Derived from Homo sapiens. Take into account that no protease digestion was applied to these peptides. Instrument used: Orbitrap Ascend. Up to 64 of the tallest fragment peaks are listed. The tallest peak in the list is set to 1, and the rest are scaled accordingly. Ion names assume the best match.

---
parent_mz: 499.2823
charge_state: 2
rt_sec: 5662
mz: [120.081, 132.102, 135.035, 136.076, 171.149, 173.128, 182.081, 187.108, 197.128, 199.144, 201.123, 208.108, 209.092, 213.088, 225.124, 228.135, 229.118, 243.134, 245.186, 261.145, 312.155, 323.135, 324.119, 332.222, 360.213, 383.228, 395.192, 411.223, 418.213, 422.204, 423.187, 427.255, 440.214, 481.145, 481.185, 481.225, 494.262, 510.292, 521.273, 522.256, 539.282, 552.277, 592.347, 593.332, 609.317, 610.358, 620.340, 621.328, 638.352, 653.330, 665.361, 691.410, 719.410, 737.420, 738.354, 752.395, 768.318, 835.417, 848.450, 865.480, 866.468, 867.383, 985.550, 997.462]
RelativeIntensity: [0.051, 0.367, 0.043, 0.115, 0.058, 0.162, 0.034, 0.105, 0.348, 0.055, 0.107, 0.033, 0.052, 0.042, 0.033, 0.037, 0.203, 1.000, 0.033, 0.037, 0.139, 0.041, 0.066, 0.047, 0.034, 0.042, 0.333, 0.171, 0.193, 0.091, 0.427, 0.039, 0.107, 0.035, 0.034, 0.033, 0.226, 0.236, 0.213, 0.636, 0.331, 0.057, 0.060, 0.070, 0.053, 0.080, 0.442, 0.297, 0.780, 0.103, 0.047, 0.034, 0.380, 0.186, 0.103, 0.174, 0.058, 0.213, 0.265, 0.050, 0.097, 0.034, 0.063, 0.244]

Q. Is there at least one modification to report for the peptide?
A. No.

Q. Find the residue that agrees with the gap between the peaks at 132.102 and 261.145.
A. The residue matching the gap of 129.043 is glutamate (E), residue mass 129.043.

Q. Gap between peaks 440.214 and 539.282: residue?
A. Spacing 99.068 -> valine (V), residue mass 99.068.

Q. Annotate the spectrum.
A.
* 243.134 = y_2-H2O+
* 638.352 = b_6+
* 522.256 = b_5-NH3+
* 620.340 = b_6-H2O+
* 423.187 = b_4-NH3+
* 719.410 = b_7-H2O+
* 132.102 = y_1+
* 539.282 = b_5+
* 621.328 = b_6-NH3+
* 848.450 = b_8-H2O+
* 510.292 = internal PDVVV
* 521.273 = b_5-H2O+
* 229.118 = internal VE
* 737.420 = b_7+
* 411.223 = internal PDVV
* 312.155 = internal PDV
* 440.214 = b_4+
* 201.123 = internal VE-CO
* 866.468 = b_8+
* 422.204 = b_4-H2O+
* 610.358 = a_6+
* 324.119 = b_3-NH3+
* 171.149 = internal VV-CO
* 199.144 = internal VV
* 209.092 = b_2-NH3+
* 213.088 = internal PD
* 323.135 = b_3-H2O+
* 427.255 = internal VVVE
* 261.145 = y_2+
* 360.213 = y_3+
* 208.108 = b_2-H2O+

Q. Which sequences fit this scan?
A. QPDVVVVEL [very high, 99%]

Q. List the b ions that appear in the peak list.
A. b4, b5, b6, b7 and b8.

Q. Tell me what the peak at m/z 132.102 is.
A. Peak at m/z 132.102, assigned y_1+: the last residue (L), charge 1+.